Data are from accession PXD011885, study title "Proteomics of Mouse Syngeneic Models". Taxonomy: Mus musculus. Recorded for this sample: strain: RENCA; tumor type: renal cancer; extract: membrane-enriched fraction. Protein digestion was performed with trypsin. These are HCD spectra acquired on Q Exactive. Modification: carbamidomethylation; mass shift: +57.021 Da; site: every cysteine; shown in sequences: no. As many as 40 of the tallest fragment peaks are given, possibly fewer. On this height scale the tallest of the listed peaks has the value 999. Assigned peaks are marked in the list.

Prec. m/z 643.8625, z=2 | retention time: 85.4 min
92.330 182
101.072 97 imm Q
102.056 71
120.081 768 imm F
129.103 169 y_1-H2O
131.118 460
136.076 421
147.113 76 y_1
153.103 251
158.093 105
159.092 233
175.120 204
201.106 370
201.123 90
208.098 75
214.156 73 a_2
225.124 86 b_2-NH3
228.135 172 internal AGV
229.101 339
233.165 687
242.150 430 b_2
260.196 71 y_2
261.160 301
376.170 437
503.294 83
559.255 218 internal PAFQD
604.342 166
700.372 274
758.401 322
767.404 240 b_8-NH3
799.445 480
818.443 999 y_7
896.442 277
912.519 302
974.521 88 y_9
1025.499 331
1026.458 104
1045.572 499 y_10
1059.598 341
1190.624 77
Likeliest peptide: LQAGVPAFQDLK, 0.90
Calculated mass: 1285.7030 Da
Mass error: +5.8 ppm
Explained intensity: 36%
Backbone bonds with an ion: 5 of 11
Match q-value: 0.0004
Protein: Phospholipase A1 member A (Pla1a, Q8VI78)
Location: 441-452
Species: Mus musculus
Residues whose order the peaks leave open: L1-Q2, G4-V5, P6-D10
Probably co-isolated: PMFIVNTNVPR, 2+, precursor 644.35. Ions: y_1 175.120, b_2 229.101, b_3 376.170, y_6 700.372, y_7 799.445, y_9 1059.598